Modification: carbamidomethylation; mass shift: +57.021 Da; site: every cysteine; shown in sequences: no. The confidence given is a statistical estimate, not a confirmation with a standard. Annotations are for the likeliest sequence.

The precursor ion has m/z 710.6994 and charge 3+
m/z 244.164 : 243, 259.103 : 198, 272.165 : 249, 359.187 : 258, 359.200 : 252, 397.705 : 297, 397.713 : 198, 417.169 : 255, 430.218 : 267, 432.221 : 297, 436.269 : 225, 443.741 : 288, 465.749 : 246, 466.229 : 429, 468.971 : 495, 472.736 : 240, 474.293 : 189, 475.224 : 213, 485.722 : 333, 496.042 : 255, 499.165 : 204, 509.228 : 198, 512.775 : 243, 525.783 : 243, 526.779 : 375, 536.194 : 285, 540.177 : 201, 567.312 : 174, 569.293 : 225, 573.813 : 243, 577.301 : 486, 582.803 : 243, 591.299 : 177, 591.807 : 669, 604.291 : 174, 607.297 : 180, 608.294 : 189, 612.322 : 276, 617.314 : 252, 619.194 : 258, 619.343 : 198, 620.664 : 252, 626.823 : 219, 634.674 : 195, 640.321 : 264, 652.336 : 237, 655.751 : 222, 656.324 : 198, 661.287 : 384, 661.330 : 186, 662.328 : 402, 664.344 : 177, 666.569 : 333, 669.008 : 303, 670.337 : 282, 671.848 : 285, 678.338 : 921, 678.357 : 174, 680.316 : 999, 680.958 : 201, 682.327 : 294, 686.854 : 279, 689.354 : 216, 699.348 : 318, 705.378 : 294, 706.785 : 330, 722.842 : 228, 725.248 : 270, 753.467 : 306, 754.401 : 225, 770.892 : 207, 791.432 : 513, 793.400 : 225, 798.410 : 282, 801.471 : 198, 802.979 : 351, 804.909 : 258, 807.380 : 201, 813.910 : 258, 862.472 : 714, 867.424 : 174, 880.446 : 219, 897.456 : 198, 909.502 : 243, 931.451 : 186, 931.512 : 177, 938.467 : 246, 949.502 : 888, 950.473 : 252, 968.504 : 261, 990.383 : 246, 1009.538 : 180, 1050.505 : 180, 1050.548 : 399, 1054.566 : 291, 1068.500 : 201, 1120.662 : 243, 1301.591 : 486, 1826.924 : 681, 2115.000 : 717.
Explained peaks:
244.164: y2
359.187: y3
577.301: y5
678.338: y6
791.432: y7
862.472: y8
949.502: y9
1050.548: y10
525.783: y10^2
612.322: y18^3
680.316: b7
793.400: b8
880.446: b9
591.299: b12^2
670.337: b14^2
661.330: y6-17
573.813: y11-17^2
617.314: y12-17^2
475.224: b10-18^2
Proposed sequence: SAHPMGVLSSLTSALTAFN[Deamidated]PK
Estimated confidence: 98%
Other possibilities: none
Chemical formula: C94H152N24O30S | Monoisotopic mass: 2129.0827 Da | Precursor error: -3.0 ppm | Share of listed intensity explained: 26% | Bond coverage: 12 of 20 | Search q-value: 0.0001

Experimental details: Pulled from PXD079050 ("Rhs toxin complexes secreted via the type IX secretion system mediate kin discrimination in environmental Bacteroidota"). The sample was obtained from Chryseobacterium nematophagum. Conditions of this sample: material: culture supernatant (secreted proteins); genotype: wild type; time: overnight culture; extract: TCA precipitation. Enzymatic digestion was performed using trypsin. Mass spectrometer: timsTOF HT.